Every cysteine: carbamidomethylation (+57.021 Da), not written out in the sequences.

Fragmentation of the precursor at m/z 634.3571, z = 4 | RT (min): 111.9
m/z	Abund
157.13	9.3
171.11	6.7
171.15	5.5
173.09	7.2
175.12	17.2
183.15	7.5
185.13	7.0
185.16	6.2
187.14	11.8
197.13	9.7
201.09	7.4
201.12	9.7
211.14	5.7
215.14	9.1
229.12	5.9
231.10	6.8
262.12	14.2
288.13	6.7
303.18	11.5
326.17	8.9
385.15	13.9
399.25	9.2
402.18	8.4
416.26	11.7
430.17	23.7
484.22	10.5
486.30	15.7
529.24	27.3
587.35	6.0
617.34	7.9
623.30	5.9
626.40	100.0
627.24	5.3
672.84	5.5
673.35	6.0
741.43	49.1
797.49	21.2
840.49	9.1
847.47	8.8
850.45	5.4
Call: LTEVMVPAHIVTLDAFPLTPNKK
Probability: 0.90
Alternative assignments: none
Mods: none
Molecular formula: C117H192N28O32S
Error: +0.6 ppm
Explained intensity: 19%
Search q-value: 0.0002
Explained peaks: y4 (486.30), y5 (587.35), y7 (797.49), y7++ (399.25), b2 (215.14), b6 (673.35), b2-H2O (197.13), b3-H2O (326.17), a2 (187.14)

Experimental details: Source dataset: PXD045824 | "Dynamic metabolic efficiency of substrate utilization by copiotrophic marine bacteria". Species listed for the study: Alteromonas macleodii and Ruegeria pomeroyi DSS-3. Recorded for this sample: strain: DSS-3; material: cells; medium: glucose + acetate. Proteins were proteolysed with trypsin. MS instrument: Orbitrap Fusion.